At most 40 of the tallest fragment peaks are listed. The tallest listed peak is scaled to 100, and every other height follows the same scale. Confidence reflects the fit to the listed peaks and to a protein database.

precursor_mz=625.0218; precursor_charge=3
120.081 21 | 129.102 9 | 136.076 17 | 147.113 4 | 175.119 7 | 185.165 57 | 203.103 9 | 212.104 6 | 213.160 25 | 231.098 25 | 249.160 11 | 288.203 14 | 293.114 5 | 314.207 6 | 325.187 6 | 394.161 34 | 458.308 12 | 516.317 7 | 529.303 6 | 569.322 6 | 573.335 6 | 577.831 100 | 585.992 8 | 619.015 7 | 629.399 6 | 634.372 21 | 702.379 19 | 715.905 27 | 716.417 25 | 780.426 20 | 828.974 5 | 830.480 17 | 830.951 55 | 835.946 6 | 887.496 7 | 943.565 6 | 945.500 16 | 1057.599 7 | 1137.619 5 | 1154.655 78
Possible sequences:
1) VLTEYLPNLKEDVLAR, probability 0.99
Elemental formula: C85H141N21O26
Share of listed intensity explained: 82%
Bonds covered: 13 of 15
Protein match: Nicotinamide phosphoribosyltransferase (Celly_1696, F0RAW4)
Peaks accounted for:
577.831  y10^2
1154.655  y10
185.165  a2
830.951  y14^2
394.161  internal-TEY
715.905  y12^2
231.098  internal-TE
213.160  b2
634.372  y11^2
780.426  y13^2
702.379  y6
136.076  imm(Y)
830.480  y7
458.308  y4
203.103  internal-TE-28
887.496  y15^2
1057.599  y9
175.119  y1
619.015  prec-18^3
212.104  internal-PN
529.303  y9^2
943.565  y8
569.322  y10-17^2
573.335  y5
325.187  internal-LPN
314.207  b3
293.114  internal-EY
1137.619  y10-17

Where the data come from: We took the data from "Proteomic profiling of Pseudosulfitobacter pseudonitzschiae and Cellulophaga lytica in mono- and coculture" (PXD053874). Organisms in this study: Cellulophaga lytica and Pseudosulfitobacter pseudonitzschiae. The sample: material: cells from agar colonies; medium: RMAR agar (1.2% agar). Digestion protease: trypsin. Note that the data were acquired on Orbitrap Exploris 480 with HCD fragmentation.